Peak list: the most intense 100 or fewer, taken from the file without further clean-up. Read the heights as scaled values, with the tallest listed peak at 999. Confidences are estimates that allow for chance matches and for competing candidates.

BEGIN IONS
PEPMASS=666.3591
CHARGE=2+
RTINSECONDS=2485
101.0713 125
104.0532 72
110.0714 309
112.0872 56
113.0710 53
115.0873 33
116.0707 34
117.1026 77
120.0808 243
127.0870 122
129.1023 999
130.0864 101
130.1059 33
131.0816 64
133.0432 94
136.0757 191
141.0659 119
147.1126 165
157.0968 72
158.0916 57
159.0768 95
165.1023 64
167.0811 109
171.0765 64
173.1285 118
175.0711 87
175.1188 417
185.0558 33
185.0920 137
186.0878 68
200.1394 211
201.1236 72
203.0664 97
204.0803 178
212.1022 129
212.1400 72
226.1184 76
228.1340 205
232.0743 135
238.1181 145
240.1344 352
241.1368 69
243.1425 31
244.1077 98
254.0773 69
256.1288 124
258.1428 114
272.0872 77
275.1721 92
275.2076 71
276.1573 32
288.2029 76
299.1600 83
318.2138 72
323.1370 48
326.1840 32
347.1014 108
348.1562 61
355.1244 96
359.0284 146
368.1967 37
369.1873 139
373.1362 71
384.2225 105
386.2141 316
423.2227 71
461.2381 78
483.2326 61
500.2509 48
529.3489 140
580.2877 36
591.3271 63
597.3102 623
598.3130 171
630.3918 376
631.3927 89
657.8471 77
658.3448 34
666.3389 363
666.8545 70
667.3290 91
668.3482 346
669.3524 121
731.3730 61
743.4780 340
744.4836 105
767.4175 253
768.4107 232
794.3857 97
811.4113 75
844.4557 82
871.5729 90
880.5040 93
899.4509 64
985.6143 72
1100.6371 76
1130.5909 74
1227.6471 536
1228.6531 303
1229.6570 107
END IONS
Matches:
#1 C(cam)ADNKITGALLR, 0.99
PTMs: carbamidomethylation on C1 | Calculated monoisotopic mass: 1330.7027 Da | Mass error: +0.7 ppm | Matched intensity: 19% | Backbone bonds with an ion: 8 of 11 | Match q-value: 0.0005 | Residues whose order the peaks leave open: C1-A2, G8-L10
Fragment matches: R-NH3 immonium at 112.0872; a1 at 133.0432; y1-NH3 at 158.0916; y1 at 175.1188; a2 at 204.0803; b2 at 232.0743; y2 at 288.2029; b3 at 347.1014; y5 at 529.3489; y6 at 630.3918; y6 iso1 at 631.3927; precursor-NH3 2+ at 657.8471; precursor-NH3 2+ iso1 at 658.3448; y7 at 743.4780; y7 iso1 at 744.4836; y8 at 871.5729; y9 at 985.6143; y10 at 1100.6371

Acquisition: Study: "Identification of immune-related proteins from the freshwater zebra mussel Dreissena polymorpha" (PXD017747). Sample from Dreissena polymorpha. Protein cleavage by trypsin. Acquisition instrument: Q Exactive HF.